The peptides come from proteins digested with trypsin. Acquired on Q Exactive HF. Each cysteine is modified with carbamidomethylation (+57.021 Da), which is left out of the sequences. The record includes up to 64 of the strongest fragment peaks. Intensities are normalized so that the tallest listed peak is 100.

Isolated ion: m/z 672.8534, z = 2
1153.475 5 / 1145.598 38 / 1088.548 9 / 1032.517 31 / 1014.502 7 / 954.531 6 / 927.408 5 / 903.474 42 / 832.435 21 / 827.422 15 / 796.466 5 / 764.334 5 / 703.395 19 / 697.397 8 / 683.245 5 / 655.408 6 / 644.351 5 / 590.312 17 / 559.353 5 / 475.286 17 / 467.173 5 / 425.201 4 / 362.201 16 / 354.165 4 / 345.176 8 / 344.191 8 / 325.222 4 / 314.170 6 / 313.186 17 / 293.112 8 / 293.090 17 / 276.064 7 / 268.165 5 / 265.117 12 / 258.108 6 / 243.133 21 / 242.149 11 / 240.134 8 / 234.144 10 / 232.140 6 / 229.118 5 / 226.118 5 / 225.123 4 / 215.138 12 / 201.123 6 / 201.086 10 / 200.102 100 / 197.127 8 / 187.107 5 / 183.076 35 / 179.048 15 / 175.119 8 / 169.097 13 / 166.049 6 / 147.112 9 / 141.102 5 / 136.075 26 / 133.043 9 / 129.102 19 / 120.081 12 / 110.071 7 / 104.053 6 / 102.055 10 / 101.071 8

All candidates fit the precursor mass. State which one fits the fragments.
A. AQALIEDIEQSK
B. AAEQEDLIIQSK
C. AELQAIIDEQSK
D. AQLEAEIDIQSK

Final answer: D, AQLEAEIDIQSK.

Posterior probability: 99%
Matched peaks: immonium Q at 101.071, immonium E at 102.055, y1-H2O at 129.102, y1 at 147.112, b2-NH3 at 183.076, b2 at 200.102, EA internal at 201.086, ID-CO internal at 201.123, LE-CO internal at 215.138, LE-H2O internal at 225.123, ID internal at 229.118, y2 at 234.144, QL internal at 242.149, LE internal at 243.133, b3 at 313.186, LEA internal at 314.170, y3-H2O at 344.191, y3-NH3 at 345.176, y3 at 362.201, b4-NH3 at 425.201, y4 at 475.286, y5 at 590.312, y6 at 703.395, y7 at 832.435, y8 at 903.474, y9-H2O at 1014.502, y9 at 1032.517, y10 at 1145.598